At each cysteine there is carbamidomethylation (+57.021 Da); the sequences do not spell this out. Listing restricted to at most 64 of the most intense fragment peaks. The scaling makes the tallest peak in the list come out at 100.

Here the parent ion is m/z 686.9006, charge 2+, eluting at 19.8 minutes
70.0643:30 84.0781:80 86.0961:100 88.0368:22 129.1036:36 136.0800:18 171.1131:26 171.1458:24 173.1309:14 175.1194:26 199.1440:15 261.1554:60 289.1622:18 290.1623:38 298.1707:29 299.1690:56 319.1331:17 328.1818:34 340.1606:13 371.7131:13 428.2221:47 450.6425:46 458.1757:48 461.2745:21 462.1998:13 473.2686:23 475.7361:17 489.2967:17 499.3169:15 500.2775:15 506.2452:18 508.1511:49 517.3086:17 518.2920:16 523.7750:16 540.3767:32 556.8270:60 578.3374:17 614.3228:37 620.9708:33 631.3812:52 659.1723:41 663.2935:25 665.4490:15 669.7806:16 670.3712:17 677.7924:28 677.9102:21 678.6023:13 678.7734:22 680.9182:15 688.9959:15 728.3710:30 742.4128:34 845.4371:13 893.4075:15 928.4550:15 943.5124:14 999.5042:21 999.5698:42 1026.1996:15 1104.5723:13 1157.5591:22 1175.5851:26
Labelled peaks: imm(L/I) = 86.0961, y10++ = 556.8270, b2 = 261.1554, b6 = 631.3812, y9 = 999.5698, y5 = 614.3228, y6 = 742.4128, imm(P) = 70.0643, y1 = 175.1194, b4 = 461.2745, y2 = 289.1622, b5 = 518.2920, y9++ = 500.2775, y6++ = 371.7131
Proposed peptide: FILSGIKPVENR
Reliability: 99%
Modifications: none
Chemical formula: C63H105N17O17
Calculated mass: 1371.7874 Da
Protein: Sperm microtubule inner protein 7 (SPMIP7, F6SB30)
Location: 16-27
Order taken from the database: F1-I2, P8-E10

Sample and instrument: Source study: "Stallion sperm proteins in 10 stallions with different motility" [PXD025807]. The sample derives from Equus caballus. The sample: material: spermatozoa; method: reversed-phase UHPLC, positive ESI, Q-TOF, auto MS/MS, label-free. Proteolytic enzyme: trypsin. Fragmentation was carried out by CID.